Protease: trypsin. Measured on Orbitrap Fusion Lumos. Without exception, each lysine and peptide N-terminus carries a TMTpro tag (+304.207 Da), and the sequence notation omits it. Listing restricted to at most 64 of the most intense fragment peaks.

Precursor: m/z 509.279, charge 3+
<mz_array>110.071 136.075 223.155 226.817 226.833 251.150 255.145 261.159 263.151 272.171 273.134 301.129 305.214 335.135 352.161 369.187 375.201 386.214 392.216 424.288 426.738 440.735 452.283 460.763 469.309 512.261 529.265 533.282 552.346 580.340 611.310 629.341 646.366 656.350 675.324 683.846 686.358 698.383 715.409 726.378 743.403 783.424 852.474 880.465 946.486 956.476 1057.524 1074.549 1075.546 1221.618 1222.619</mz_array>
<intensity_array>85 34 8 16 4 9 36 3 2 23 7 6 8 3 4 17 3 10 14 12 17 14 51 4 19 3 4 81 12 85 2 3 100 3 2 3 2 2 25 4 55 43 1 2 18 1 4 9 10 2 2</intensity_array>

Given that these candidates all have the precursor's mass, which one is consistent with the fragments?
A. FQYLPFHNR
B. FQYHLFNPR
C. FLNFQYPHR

Candidate B. Matched fragment ions of the b and y series: 7 for A, 13 for B and 2 for C.

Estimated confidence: 99%
Annotated peaks: 272.171 y2+; 386.214 y3+; 533.282 y4+; 646.366 y5+; 783.424 y6+; 392.216 y6++; 946.486 y7+; 1074.549 y8+; 452.283 b1+; 580.340 b2+; 743.403 b3+; 880.465 b4+; 440.735 b4++; 255.145 y2-NH3+; 369.187 y3-NH3+; 629.341 y5-NH3+; 1057.524 y8-NH3+; 529.265 y8-NH3++; 726.378 b3-NH3+; 424.288 a1+; 552.346 a2+; 715.409 a3+; 223.155 int(HL-CO); 251.150 int(HL); 261.159 int(LF); 273.134 int(YH-CO); 301.129 int(YH); 375.201 int(LFN); 512.261 int(HLFN); 110.071 Imm-H; 136.075 Imm-Y; 305.214 tag ion; 1075.546 y8+ M+1